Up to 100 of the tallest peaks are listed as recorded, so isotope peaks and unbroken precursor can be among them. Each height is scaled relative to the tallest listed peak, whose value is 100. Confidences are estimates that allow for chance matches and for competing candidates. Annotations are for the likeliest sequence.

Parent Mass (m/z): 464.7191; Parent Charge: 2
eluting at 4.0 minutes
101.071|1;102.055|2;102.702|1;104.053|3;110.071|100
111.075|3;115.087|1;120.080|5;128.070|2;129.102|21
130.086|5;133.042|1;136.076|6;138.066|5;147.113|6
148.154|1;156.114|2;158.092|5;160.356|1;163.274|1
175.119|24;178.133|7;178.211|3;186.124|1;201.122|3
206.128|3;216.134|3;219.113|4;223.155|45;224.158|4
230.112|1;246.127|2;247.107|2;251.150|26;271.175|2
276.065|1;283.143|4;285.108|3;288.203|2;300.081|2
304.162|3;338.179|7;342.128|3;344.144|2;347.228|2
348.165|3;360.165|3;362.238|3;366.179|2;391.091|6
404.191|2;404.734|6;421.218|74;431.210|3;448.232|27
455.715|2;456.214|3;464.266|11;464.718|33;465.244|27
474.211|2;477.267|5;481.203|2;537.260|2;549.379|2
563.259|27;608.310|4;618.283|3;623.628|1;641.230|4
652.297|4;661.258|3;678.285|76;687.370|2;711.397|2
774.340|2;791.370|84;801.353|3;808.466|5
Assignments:
ion	m/z
y1 +R	175.119
y2 +L	288.203
y3 +C[Carbamidomethyl]	448.232
y4 +D	563.259
y5 +D	678.285
y6 +L	791.370
b2 +HL	251.150
b3 +D	366.179
b4 +D	481.203
b5 +C[Carbamidomethyl]	641.230
y1-NH3	158.092
y2-NH3	271.175
y3-NH3	431.210
y5-NH3	661.258
y6-NH3	774.340
b3-H2O	348.165
a2	223.155
a3	338.179
parent-H2O^2	455.715
parent^2	464.718
int DC[Carbamidomethyl]	276.065
int LDD	344.144
int DDC[Carbamidomethyl]	391.091
imm(H)	110.071
imm(C(cam))	133.042
imm(H) 13C	111.075
a2 13C	224.158
Best match: HLDDC[Carbamidomethyl]LR 99%
Chemical formula: C37H61N13O13S | Matched intensity: 65% | Bonds covered: 6 of 6 | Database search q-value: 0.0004 | Residues the ladder does not order: none

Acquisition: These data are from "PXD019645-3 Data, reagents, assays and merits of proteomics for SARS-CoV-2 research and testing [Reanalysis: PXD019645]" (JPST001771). Protease for the digest: trypsin. The mass spectrometer used for acquisition was Orbitrap Fusion Lumos.